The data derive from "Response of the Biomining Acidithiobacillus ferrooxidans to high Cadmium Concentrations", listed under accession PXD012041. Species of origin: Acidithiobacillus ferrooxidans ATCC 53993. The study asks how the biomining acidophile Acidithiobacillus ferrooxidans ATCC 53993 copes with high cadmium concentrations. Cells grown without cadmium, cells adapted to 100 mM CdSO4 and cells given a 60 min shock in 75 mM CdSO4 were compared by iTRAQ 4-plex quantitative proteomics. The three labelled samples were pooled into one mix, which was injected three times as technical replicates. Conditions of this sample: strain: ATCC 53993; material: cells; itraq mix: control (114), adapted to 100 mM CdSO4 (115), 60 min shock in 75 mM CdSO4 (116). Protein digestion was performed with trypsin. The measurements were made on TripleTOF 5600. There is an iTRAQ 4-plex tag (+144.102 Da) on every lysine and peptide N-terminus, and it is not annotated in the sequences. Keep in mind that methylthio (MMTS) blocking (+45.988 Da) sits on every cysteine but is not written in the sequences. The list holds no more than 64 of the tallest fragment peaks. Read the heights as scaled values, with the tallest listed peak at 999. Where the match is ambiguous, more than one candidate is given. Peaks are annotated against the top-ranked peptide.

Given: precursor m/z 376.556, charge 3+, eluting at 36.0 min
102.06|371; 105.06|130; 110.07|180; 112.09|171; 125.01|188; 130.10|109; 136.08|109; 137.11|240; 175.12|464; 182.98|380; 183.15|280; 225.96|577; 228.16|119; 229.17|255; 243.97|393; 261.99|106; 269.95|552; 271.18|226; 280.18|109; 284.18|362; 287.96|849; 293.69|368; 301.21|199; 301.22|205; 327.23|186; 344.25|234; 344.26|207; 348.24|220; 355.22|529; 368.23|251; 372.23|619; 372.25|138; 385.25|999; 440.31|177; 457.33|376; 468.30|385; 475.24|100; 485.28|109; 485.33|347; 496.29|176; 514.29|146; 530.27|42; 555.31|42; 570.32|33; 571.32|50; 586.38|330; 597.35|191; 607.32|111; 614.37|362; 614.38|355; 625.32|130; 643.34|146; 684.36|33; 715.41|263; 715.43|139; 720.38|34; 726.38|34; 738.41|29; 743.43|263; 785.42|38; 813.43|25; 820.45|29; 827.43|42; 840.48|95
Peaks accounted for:
175.12: y1 +R
385.25: y3 +PL
514.29: y4 +E
643.34: y5 +E
301.21: b1 +R
372.25: b2 +A
485.33: b3 +I
614.38: b4 +E
743.43: b5 +E
840.48: b6 +P
271.18: y2-NH3
368.23: y3-NH3
496.29: y4-H2O
625.32: y5-H2O
738.41: y6-H2O
355.22: b2-NH3
468.30: b3-NH3
597.35: b4-NH3
726.38: b5-NH3
344.25: a2
457.33: a3
715.43: a5
102.06: Imm-E
Proposed sequence: RAIEEPLR
Match confidence: firm, 99%
Modified residues: only the fixed ones | Molecular formula: C46[13C]3H86N15[15N]O14 | Share of listed intensity explained: 42% | Bond coverage: 7 of 7 | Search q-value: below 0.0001 | Neutral mass: 1126.646 Da